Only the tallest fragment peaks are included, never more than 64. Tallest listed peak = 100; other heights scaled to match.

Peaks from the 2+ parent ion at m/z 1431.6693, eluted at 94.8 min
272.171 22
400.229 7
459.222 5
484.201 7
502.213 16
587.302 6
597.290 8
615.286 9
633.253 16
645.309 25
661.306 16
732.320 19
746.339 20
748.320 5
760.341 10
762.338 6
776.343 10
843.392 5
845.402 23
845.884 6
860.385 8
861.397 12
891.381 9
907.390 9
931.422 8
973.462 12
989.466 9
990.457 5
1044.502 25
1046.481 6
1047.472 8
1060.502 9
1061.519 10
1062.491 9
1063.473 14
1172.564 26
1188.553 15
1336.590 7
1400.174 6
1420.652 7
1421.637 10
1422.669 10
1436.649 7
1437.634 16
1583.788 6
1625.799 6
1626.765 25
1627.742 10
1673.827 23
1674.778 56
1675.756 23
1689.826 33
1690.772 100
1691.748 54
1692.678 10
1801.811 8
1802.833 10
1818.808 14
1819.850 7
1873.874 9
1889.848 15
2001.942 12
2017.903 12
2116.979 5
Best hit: ISGEDLMVQAQP(+15.99)GVTC(+57.02)LGVMN(+0.98)GGMQPR
Certainty: 0.70
Could also be: ISGEDLMVQAQPGVTC(+57.02)LGVM(+15.99)N(+0.98)GGMQPR, 0.20; ISGEDLMVQAQPGVTC(+57.02)LGVMN(+0.98)GGM(+15.99)QPR, 0.05
These differ only in where the modification sits.
Neutral mass: 2861.324 Da
Ions assigned, taking the likeliest candidate:
272.171 22 y2
400.229 7 y3
459.222 5 internal DLMV
484.201 7 b5-H2O
502.213 16 b5
587.302 6 a6
597.290 8 b6-H2O
615.286 9 b6
633.253 16 none
645.309 25 y6
661.306 16 none
732.320 19 none
746.339 20 b7
748.320 5 none
760.341 10 y7
762.338 6 none
776.343 10 none
843.392 5 none
845.402 23 b8
845.884 6 y16^2
860.385 8 none
861.397 12 none
891.381 9 y8
907.390 9 none
931.422 8 none
973.462 12 b9
989.466 9 none
990.457 5 y9
1044.502 25 b10
1046.481 6 none
1047.472 8 y10
1060.502 9 none
1061.519 10 none
1062.491 9 none
1063.473 14 none
1172.564 26 b11
1188.553 15 none
1336.590 7 none
1400.174 6 none
1420.652 7 none
1421.637 10 y13
1422.669 10 parent-H2O^2
1436.649 7 none
1437.634 16 none
1583.788 6 none
1625.799 6 none
1626.765 25 none
1627.742 10 none
1673.827 23 none
1674.778 56 none
1675.756 23 none
1689.826 33 none
1690.772 100 y16
1691.748 54 none
1692.678 10 none
1801.811 8 y17-NH3
1802.833 10 none
1818.808 14 y17
1819.850 7 none
1873.874 9 none
1889.848 15 y18
2001.942 12 none
2017.903 12 y19
2116.979 5 y20

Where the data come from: Metaproteomic survey of 17 fermented foods, each analysed in triplicate, to measure how much microbial protein contributes to the food proteome. This subset holds three tempeh runs. Experimental condition: material: tempeh; extract: SDS lysate, S-Trap tryptic peptides. The peptides come from proteins digested with trypsin. Fragment spectra were generated by HCD and measured on Orbitrap Exploris 480.